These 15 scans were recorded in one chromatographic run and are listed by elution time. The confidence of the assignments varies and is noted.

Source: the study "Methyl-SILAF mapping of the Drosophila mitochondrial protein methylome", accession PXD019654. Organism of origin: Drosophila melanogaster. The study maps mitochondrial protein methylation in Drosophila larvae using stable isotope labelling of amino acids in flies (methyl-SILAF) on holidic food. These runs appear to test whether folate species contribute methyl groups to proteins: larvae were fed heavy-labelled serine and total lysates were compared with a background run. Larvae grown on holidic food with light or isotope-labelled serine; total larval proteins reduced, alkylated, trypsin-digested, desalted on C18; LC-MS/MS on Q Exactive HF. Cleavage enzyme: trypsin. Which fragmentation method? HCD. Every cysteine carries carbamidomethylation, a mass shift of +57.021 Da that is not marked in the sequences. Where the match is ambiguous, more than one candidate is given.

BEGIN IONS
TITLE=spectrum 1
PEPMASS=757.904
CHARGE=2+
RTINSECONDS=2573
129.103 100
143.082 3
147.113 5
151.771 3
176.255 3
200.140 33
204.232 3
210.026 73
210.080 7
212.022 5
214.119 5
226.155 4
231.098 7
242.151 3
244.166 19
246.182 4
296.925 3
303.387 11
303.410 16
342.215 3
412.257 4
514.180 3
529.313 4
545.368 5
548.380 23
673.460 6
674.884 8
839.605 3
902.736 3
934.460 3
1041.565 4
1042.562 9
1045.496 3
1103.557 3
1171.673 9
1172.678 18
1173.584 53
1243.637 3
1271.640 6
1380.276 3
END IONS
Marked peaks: no assignments
Suggested sequence: none found

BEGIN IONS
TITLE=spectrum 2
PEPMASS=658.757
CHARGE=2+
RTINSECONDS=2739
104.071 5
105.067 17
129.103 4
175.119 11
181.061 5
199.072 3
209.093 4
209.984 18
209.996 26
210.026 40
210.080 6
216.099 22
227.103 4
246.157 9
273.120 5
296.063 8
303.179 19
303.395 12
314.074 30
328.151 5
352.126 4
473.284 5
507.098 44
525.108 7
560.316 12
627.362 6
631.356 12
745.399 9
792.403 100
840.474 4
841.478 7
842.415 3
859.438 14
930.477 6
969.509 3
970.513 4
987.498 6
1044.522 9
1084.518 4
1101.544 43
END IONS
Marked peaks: no assignments
Suggested sequence: unidentified
Part of the spectrum fits: SQGGGANNASNLAR (2+), giving y(1) 175.119, b(2) 216.099, y(2) 246.157, b(3) 273.120, y(4) 473.284, y(5) 560.316, y(6) 631.356, y(7) 745.399, y(8) 859.438, y(9) 930.477, y(10) 987.498, y(11) 1044.522, y(12) 1101.544

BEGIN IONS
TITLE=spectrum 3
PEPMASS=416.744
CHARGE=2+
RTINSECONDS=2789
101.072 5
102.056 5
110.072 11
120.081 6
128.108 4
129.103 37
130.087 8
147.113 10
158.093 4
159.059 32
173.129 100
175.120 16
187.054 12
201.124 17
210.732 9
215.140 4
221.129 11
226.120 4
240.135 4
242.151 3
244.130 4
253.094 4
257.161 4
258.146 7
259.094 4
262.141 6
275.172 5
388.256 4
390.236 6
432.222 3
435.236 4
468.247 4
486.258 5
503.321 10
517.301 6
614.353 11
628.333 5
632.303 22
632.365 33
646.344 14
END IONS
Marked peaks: {"y(1) +K": 147.113, "y(2) +D": 262.141, "y(3) +K": 390.236, "y(4) +L": 503.321, "y(5) +E": 632.365, "b(2) +SI": 201.124, "y(1)-H2O": 129.103, "y(1)-NH3": 130.087, "y(2)-H2O": 244.130, "y(5)-H2O": 614.353, "a(2)": 173.129, "internal ELKD": 486.258, "immonium E": 102.056}
Suggested sequence: SIELKDK - 0.95

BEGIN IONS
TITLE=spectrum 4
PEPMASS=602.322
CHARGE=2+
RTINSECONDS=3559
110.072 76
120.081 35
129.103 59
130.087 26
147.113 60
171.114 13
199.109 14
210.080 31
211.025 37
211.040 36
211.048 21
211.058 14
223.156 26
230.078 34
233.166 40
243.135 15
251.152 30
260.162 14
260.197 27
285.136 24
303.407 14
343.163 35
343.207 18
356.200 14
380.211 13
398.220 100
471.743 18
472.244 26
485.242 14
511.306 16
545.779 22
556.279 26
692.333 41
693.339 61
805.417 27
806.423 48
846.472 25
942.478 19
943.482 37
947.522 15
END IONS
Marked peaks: no assignments
Suggested sequence: unknown

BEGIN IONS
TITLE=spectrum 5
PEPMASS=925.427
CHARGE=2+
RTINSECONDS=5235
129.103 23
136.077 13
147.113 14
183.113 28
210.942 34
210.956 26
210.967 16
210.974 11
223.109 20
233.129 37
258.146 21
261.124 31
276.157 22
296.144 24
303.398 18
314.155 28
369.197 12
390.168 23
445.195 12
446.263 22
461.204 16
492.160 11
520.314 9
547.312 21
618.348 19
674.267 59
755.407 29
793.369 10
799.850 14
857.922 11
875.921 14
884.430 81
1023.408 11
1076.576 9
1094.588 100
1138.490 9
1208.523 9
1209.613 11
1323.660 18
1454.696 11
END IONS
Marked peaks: no assignments
Suggested sequence: none found

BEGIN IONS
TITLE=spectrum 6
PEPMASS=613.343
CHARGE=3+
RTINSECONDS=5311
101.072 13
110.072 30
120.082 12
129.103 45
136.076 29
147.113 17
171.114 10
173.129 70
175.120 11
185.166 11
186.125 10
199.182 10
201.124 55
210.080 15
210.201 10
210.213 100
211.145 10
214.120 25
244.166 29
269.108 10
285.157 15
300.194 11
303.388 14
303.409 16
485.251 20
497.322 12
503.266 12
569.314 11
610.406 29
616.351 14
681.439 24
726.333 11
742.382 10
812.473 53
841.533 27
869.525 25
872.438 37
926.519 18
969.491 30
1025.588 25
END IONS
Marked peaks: {"y(1) +K": 147.113, "y(2) +P": 244.166, "y(8)": 872.438, "y(9) +P": 969.491, "y(9)^2+": 485.251, "b(5)": 497.322, "b(6) +L": 610.406, "b(7) +A": 681.439, "b(9) +TS": 869.525, "y(1)-H2O": 129.103, "a(9)": 841.533}
Suggested sequence: RLVAGLATSPPSSEDLPK - 0.90

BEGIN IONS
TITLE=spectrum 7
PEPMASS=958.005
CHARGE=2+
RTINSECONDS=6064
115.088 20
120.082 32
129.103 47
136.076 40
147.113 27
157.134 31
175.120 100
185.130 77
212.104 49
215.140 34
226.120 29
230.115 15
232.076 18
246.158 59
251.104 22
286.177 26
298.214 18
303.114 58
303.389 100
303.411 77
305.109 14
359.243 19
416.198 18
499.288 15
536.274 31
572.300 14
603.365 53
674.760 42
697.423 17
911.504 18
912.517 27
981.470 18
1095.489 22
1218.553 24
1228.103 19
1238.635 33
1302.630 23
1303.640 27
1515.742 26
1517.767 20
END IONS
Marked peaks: no assignments
Suggested sequence: no reliable match

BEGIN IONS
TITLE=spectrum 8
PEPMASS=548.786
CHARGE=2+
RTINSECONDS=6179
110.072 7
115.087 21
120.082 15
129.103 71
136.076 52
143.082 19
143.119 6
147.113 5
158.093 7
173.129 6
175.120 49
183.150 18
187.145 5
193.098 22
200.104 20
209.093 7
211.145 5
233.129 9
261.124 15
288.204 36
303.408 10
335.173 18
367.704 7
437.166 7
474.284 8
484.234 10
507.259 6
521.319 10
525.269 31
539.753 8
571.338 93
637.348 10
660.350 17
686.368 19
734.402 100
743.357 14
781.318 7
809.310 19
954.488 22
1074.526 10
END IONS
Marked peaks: {"y(1) +R": 175.120, "y(2) +I": 288.204, "y(3) +W": 474.284, "y(5) +IM[Oxidation]": 734.402, "y(5)^2+": 367.704, "b(2) +QA": 200.104, "y(1)-NH3": 158.093, "a(3)": 335.173, "immonium Y": 136.076}
Suggested sequence: QAYIM[Oxidation]WIR - 0.70

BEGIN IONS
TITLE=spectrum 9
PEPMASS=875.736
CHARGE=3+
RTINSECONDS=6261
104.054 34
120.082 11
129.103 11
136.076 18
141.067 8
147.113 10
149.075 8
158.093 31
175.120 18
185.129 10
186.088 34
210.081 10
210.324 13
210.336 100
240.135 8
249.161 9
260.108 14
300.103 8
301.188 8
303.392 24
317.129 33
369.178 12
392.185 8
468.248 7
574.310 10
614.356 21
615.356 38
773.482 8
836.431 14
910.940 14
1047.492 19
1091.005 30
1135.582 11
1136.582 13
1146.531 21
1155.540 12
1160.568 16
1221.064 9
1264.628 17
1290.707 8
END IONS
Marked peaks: {"y(1) +R": 175.120, "y(4) +NRE": 574.310, "y(14)^2+": 910.940, "y(17)^2+ +GTD": 1047.492, "y(18)^2+ +S": 1091.005, "b(2) +NA": 186.088, "b(3) +M": 317.129, "y(19)-NH3^2+": 1146.531, "b(3)-NH3": 300.103, "a(2)": 158.093, "immonium M": 104.054, "immonium F": 120.082}
Suggested sequence: NAMQSGTDNVNTWQIEFDNRER - 0.90

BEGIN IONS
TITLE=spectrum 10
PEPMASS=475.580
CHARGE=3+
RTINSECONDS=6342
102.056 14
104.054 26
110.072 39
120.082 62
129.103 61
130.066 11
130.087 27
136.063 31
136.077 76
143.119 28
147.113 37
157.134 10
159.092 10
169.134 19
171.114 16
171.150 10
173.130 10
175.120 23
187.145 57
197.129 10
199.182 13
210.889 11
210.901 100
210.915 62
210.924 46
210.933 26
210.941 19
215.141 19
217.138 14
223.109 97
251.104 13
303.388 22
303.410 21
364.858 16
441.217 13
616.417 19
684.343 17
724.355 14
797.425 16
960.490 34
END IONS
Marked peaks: {"y(1) +K": 147.113, "y(3) +YM": 441.217, "y(5) +KD": 684.343, "y(6) +L": 797.425, "y(7) +Y": 960.490, "b(2) +SY": 251.104, "y(1)-H2O": 129.103, "y(1)-NH3": 130.087, "a(2)": 223.109, "immonium M": 104.054, "immonium Y": 136.077}
Suggested sequence: SYTLYLKDYMK - 0.95

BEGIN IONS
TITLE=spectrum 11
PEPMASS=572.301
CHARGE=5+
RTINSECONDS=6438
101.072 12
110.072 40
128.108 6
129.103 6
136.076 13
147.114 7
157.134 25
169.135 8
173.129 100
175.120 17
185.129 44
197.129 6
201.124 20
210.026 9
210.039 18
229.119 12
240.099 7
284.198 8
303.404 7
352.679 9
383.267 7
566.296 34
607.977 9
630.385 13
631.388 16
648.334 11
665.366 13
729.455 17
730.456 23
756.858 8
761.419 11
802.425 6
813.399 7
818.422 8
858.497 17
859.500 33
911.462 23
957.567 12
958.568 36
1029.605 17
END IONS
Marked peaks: no assignments
Suggested sequence: no peptide assigned

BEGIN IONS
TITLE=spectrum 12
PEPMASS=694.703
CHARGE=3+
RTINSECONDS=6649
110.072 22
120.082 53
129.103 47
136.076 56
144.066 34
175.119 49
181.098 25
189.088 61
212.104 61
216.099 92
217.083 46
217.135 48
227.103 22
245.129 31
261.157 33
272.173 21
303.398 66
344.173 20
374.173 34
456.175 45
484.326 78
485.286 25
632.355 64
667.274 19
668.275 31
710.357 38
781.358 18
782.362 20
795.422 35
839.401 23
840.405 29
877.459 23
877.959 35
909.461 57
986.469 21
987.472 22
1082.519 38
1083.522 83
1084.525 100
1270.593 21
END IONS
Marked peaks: {"y(1) +R": 175.119, "y(4) +PVL": 484.326, "y(15)^2+": 877.459, "b(2) +TN": 216.099, "b(9)": 1084.525, "b(15)-H2O^2+": 839.401, "immonium H": 110.072, "immonium F": 120.082, "immonium Y": 136.076, "y(15)^2+ isotope": 877.959}
Suggested sequence: TNLPPYNHFTQIGDPVLR - 0.60

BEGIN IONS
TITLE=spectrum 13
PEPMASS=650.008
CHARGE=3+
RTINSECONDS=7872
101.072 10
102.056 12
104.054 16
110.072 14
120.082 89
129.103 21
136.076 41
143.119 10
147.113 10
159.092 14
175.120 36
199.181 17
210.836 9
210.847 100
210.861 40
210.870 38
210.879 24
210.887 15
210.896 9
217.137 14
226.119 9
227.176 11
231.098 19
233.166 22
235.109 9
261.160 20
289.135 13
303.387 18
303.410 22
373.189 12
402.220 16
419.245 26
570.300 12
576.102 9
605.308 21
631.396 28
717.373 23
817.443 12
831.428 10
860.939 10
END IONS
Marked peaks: no assignments
Suggested sequence: unidentified

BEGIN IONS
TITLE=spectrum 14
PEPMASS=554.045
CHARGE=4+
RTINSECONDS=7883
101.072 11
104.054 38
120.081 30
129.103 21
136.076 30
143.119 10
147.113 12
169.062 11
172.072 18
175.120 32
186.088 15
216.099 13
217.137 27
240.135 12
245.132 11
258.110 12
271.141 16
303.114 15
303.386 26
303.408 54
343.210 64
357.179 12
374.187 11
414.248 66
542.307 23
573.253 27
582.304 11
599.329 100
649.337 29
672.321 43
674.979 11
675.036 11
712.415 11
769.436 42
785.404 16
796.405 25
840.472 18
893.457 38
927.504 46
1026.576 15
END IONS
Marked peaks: no assignments
Suggested sequence: unassigned

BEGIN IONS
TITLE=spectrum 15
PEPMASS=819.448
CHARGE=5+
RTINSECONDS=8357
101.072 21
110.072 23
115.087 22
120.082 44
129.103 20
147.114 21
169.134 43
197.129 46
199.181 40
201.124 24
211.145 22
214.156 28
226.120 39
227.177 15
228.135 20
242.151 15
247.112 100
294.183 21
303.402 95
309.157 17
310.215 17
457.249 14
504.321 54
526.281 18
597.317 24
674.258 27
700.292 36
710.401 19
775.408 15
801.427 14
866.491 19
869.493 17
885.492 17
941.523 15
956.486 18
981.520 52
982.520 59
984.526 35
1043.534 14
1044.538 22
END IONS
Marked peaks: no assignments
Suggested sequence: unknown